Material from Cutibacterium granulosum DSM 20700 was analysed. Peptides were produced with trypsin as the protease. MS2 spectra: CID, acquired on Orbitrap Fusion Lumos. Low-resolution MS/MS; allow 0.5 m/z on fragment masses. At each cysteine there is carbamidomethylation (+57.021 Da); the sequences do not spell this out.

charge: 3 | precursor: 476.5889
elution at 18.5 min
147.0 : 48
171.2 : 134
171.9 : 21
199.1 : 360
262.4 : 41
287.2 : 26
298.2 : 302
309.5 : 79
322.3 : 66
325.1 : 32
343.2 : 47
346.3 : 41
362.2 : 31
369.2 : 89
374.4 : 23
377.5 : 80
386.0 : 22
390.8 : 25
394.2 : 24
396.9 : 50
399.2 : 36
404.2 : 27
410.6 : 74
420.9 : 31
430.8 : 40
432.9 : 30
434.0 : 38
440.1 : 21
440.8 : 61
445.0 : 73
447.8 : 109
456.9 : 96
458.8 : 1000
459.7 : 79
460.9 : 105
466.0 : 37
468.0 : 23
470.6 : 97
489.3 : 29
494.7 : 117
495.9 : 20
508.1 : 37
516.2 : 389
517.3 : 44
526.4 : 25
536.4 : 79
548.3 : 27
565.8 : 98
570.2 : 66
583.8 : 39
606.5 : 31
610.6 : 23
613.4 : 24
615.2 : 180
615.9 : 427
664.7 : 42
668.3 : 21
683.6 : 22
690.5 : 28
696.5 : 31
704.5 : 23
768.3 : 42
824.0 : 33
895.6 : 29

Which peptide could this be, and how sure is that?
1. VVVVHGATEHHSR [99%]

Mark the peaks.
y3: 399.2
y8²⁺: 447.8
y9²⁺: 516.2
y10²⁺: 565.8
y11²⁺: 615.2
b2: 199.1
b3: 298.2
b11²⁺: 583.8
a2: 171.2
a4: 369.2
p-H2O³⁺: 470.6

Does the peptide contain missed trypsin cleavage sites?
No missed sites.